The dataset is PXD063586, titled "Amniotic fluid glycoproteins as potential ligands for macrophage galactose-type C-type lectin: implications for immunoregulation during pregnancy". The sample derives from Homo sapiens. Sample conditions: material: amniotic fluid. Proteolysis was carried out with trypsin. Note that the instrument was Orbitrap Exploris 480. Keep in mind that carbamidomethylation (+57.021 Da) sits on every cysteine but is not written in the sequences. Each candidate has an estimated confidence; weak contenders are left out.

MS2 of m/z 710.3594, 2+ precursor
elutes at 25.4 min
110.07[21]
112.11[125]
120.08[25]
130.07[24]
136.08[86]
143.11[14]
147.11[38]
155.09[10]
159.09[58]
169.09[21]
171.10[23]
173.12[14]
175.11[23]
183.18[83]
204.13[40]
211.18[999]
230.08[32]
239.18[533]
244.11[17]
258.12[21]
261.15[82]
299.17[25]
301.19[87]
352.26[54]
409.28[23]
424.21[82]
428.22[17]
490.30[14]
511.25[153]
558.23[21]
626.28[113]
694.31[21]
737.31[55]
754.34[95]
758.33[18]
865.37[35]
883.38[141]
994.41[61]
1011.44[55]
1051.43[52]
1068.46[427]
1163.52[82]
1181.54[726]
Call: (+26.02)-IVLGQEQDSYGGK - more likely than not
Precursor neutral mass: 1418.704 Da
Fragment matches: 211.18 [a2]; 1181.54 [y11]; 239.18 [b2]; 1068.46 [y10]; 511.25 [y5]; 883.38 [y8]; 112.11 [a1]; 626.28 [y6]; 754.34 [y7]; 136.08 [imm(Y)]; 1163.52 [y11-H2O]; 261.15 [y3]; 994.41 [y9-NH3]; 737.31 [y7-NH3]; 1011.44 [y9]; 352.26 [b3]; 1051.43 [y10-NH3]; 204.13 [y2]; 147.11 [y1]; 865.37 [y8-H2O]; 409.28 [b4]